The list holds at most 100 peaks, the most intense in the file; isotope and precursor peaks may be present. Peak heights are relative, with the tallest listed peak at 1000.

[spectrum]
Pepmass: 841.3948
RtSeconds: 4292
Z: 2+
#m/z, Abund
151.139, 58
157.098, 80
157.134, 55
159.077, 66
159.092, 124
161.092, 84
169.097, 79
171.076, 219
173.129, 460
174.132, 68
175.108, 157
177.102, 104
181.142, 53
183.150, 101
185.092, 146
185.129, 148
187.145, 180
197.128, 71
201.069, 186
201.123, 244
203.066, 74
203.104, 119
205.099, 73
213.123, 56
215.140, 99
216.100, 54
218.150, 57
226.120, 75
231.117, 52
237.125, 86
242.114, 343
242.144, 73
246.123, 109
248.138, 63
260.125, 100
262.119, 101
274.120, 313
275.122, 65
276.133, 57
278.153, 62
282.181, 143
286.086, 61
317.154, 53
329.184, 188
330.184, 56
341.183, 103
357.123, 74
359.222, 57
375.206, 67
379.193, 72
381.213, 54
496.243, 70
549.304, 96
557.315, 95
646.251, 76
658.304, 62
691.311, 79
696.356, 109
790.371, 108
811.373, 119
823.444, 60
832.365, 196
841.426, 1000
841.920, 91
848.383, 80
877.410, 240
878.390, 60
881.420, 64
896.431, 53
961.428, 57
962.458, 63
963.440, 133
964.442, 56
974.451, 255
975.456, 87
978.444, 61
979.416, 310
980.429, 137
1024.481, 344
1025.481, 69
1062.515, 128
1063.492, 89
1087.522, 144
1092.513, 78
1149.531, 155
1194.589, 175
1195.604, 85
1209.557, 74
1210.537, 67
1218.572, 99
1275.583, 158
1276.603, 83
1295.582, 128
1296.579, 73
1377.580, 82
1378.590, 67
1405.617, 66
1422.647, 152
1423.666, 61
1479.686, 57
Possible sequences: {"TTGFGMIYDSLDYAK": "99%"}
Elemental formula: C76H112N16O25S
Theoretical neutral mass: 1680.7705 Da
Mass error: +2.7 ppm
Matched intensity: 22%
Backbone bonds with an ion: 11 of 14
From protein: Small ribosomal subunit protein eS24 (RPS24, P62847)
Protein's organism: Homo sapiens
Order not shown by the fragments: S10-L11, A14-K15
Fragment matches: 175.108 [a2], 185.092 [b2-H2O], 201.123 [y2-NH3], 203.104 [b2], 218.150 [y2], 242.114 [b3-H2O], 260.125 [b3], 262.119 [GFG internal], 381.213 [y3], 496.243 [y4], 696.356 [y6], 811.373 [y7], 974.451 [y8], 975.456 [y8 iso1], 1087.522 [y9], 1218.572 [y10], 1275.583 [y11], 1405.617 [y12-NH3], 1422.647 [y12], 1479.686 [y13]

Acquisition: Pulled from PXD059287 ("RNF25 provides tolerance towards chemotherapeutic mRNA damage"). Derived from Homo sapiens. Conditions of this sample: strain: HAP1; material: cells; dose: 5 µM; time: 4 hours; extract: diGly (ubiquitin remnant) peptide enrichment. Proteins were digested with trypsin. Instrument = Q Exactive Plus; fragmentation = HCD.